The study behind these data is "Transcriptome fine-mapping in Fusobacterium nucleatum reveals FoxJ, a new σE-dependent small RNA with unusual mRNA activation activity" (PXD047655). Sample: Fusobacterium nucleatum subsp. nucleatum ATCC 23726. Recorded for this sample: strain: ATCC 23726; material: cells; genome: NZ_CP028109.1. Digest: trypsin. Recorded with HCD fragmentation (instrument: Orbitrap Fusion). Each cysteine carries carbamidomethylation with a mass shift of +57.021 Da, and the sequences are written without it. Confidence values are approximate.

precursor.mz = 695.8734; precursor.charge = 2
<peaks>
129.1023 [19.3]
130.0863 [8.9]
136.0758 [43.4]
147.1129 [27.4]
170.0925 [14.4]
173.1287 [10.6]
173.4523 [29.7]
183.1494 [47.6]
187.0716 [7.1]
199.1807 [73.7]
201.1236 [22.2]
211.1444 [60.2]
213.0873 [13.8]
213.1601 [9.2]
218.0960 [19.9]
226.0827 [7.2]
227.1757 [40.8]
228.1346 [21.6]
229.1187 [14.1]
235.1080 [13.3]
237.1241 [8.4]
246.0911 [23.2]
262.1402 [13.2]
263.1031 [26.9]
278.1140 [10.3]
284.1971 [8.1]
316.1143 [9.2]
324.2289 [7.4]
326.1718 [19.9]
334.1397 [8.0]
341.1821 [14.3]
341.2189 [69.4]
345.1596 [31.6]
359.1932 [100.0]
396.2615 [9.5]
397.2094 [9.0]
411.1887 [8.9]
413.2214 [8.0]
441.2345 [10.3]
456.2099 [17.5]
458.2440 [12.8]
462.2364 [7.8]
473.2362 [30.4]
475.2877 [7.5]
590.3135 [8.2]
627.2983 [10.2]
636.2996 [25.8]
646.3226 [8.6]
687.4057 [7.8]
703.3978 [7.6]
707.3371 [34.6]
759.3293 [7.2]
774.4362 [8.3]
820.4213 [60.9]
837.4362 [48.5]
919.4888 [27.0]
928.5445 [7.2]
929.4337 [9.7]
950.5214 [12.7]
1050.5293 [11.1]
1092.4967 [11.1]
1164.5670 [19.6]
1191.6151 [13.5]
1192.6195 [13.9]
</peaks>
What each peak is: 147.11 -> y1 +K | 262.14 -> y2 +D | 359.19 -> y3 +P | 473.24 -> y4 +N | 636.30 -> y5 +Y | 707.34 -> y6 +A | 820.42 -> y7 +L | 919.49 -> y8 +V | 1050.53 -> y9 +M | 1164.57 -> y10 +N | 227.18 -> b2 +LL | 341.22 -> b3 +N | 129.10 -> y1-H2O | 130.09 -> y1-NH3 | 341.18 -> y3-H2O | 456.21 -> y4-NH3 | 199.18 -> a2 | 213.09 -> int PD | 213.16 -> int VL | 218.10 -> int NM-CO | 228.13 -> int LN | 235.11 -> int AY | 246.09 -> int NM | 278.11 -> int YN | 284.20 -> int VLA | 345.16 -> int NMV | 458.24 -> int LNMV | 462.24 -> int LAYN | 136.08 -> immonium Y
Call: LLNMVLAYNPDK
Confidence: 99%
Mods: none
Error: -0.3 ppm
Matched intensity: 61%
Backbone bonds with an ion: 10 of 11
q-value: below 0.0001
Protein's organism: Fusobacterium nucleatum
Measured neutral mass: 1389.732 Da
Residues the ladder does not order: none
Apparently also in the isolation window: IDPIIPITEYSK (2+, m/z 694.89): 229.12 -> b2 | 326.17 -> b3 | 397.21 -> y3 | 627.30 -> y5 | 837.44 -> y7 | 950.52 -> y8